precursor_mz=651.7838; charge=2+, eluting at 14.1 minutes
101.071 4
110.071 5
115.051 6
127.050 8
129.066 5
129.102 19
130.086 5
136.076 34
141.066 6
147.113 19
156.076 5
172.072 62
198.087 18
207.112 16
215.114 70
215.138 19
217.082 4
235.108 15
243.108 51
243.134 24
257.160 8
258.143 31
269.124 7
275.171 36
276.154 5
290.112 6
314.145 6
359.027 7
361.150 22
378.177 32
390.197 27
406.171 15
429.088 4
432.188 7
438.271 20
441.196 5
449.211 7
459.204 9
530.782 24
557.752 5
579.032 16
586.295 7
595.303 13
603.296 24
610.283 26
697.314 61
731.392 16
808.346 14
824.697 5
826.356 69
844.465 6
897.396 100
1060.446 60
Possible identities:
1. GGGAYAESGYDQK (prob. 99%)
Molecular formula: C55H79N15O22
Monoisotopic mass: 1301.5524 Da
Matched intensity: 67%
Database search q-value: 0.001
Source protein: Uncharacterized protein (NEZAVI_LOCUS13122, A0A9P0MRR1)
Precursor neutral mass: 1301.553 Da
Specificity: one end was not made by the enzyme
Residues the ladder does not order: G9-Y10
Matched peaks: imm(Q) 101.071, b2 115.051, int. GA 129.066, y1-H2O 129.102, y1-NH3 130.086, imm(Y) 136.076, y1 147.113, b3 172.072, int. AY-CO 207.112, a4 215.114, int. ES 217.082, int. AY 235.108, b4 243.108, y2-H2O 257.160, y2-NH3 258.143, y2 275.171, a5 378.177, y3 390.197, b5 406.171, y5 610.283, y6 697.314, y7-H2O 808.346, y7 826.356, y8 897.396

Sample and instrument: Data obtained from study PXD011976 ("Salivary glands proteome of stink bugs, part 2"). The sample comes from Nezara viridula. The digest was prepared with trypsin. Instrument: Q Exactive Plus.